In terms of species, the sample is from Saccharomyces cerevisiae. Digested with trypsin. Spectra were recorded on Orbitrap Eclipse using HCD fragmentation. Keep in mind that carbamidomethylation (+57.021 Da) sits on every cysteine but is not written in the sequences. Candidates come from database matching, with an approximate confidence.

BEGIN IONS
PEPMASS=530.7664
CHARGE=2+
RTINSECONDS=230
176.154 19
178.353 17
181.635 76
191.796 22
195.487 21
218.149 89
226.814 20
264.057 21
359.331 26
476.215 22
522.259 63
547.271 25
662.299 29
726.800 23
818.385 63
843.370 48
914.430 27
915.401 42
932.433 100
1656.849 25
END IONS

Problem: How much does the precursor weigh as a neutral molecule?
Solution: The value is 1059.518 Da, the product of (m/z − 1.00728) and 2.

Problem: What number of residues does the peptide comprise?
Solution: Residue count: 10.

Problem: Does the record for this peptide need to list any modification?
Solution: No.

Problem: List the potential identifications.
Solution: KNGVDVDDAK - 0.99

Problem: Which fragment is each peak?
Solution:
932.433: y9
218.149: y2
522.259: precursor-NH3++
818.385: y8
843.370: b8
915.401: y9-NH3
662.299: y6
914.430: b9
547.271: y5

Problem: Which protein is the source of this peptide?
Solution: Meiotic sister chromatid recombination protein 1 (MSC1, Q03104), residues 123 to 132.

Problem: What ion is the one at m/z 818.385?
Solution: Peak at m/z 818.385, assigned y8: the last 8 residues (GVDVDDAK), charge 1+.